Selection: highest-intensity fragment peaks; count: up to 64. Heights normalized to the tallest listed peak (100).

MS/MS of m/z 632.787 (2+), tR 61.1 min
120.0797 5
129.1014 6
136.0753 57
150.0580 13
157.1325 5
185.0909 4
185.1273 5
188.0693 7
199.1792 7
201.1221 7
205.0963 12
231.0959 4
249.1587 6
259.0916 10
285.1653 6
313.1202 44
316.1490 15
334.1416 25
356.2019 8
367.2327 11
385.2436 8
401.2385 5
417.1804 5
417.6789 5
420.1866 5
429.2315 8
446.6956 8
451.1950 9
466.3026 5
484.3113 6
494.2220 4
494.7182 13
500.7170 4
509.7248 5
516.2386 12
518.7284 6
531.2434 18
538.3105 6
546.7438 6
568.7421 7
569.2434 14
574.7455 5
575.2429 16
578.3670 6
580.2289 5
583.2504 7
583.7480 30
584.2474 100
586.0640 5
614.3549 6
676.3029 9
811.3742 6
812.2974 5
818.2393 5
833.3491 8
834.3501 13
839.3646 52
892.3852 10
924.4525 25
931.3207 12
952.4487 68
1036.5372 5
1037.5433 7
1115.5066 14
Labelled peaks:
immonium F	120.08
immonium Y	136.08
y_1	150.06
y_2	313.12
b_7^2	420.19
b_6	676.30
a_7	811.37
b_7	839.36
a_8	924.45
b_8	952.45
b_9	1115.51
Putative peptide: GRFDEAYIYM (prob. 0.90)
Modified residues: none; Monoisotopic mass: 1263.5594 Da; Matched intensity: 36%; Protein: Tetratricopeptide repeat protein 19, mitochondrial (TTC19, Q6DKK2); Position in protein: 293-302; Organism: Homo sapiens; Precursor neutral mass: 1263.559 Da

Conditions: organism=Homo sapiens. Sample conditions: material: tumor tissue; clinical group: clear cell renal cell carcinoma; extract: HLA class I peptides (W6/32 immunoprecipitation). Take into account that no protease digestion was applied to these peptides. Instrument: LTQ Orbitrap (fragmentation by HCD).